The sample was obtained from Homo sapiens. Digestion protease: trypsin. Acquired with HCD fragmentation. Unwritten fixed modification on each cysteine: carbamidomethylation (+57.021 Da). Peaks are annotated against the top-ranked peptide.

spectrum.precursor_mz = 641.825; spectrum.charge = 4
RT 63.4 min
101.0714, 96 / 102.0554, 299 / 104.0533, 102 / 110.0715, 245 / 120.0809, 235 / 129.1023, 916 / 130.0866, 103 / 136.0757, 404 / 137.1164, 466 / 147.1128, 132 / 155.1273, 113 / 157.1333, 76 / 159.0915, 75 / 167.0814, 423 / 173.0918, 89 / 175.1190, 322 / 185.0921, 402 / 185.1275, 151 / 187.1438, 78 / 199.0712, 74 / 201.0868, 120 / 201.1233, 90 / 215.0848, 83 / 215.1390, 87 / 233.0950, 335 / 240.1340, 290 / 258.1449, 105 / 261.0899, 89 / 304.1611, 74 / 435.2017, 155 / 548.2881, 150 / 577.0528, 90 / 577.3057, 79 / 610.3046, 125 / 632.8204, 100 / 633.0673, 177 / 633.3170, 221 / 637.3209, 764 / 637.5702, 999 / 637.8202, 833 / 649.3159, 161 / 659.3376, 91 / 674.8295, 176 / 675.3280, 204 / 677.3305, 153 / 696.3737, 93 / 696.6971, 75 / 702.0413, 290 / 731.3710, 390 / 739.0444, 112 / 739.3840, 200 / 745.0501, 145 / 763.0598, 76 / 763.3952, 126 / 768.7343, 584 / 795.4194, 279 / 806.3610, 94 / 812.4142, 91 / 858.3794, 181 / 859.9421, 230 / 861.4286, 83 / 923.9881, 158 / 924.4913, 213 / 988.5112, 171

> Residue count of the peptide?
20 residues.

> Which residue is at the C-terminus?
Arginine [R].

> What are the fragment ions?
175.12,y1
304.16,y2
435.20,y3
548.29,y4
677.33,y5
610.30,y9 2+
674.83,y10 2+
731.37,y11 2+
795.42,y12 2+
859.94,y13 2+
923.99,y14 2+
988.51,y15 2+
659.34,y15 3+
702.04,y16 3+
745.05,y17 3+
768.73,y18 3+
812.41,y19 3+
261.09,b2
102.06,a1
233.10,a2
637.32,parent-H2O 4+
637.57,parent-NH3 4+
173.09,int(AE-CO)
201.09,int(AE)
240.13,int(EK-H2O)
258.14,int(EK)
104.05,imm M
637.82,parent-NH3 4+ iso1
675.33,y10 2+ iso1
924.49,y14 2+ iso1

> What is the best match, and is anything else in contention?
{"EMAEKEKEKIEREKEELMER": 0.99}

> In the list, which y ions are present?
y1, y2, y3, y4, y5, y9, y10, y11, y12, y13, y14, y15, y16, y17, y18 and y19.